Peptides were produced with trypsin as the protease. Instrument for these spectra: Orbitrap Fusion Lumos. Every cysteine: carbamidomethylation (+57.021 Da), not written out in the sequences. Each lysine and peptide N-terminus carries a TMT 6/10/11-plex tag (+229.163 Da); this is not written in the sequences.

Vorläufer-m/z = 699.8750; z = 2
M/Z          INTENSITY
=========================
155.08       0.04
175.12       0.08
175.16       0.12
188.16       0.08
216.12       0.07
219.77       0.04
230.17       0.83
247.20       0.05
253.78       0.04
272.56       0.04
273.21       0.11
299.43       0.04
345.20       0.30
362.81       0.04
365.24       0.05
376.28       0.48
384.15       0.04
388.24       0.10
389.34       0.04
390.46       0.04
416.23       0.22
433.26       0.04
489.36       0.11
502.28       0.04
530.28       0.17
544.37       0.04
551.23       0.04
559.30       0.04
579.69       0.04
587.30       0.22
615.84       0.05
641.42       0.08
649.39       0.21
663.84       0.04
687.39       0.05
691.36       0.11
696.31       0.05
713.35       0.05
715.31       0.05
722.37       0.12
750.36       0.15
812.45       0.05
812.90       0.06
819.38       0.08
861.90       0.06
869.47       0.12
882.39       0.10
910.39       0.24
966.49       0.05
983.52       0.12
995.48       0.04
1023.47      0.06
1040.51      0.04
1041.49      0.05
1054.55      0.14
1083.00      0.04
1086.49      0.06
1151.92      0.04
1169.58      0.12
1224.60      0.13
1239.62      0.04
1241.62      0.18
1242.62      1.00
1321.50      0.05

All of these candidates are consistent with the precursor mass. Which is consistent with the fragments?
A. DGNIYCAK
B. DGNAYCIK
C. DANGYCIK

Select C (DANGYCIK).

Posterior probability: 0.99
Peak assignments:
| m/z | ion |
|---|---|
| 376.28 | y1 |
| 489.36 | y2 |
| 649.39 | y3 |
| 812.45 | y4 |
| 869.47 | y5 |
| 983.52 | y6 |
| 1054.55 | y7 |
| 345.20 | b1 |
| 416.23 | b2 |
| 530.28 | b3 |
| 587.30 | b4 |
| 750.36 | b5 |
| 910.39 | b6 |
| 1023.47 | b7 |
| 966.49 | y6-NH3 |
| 388.24 | a2 |
| 502.28 | a3 |
| 559.30 | a4 |
| 722.37 | a5 |
| 882.39 | a6 |
| 995.48 | a7 |
| 691.36 | p-NH3++ |
| 230.17 | tag ion |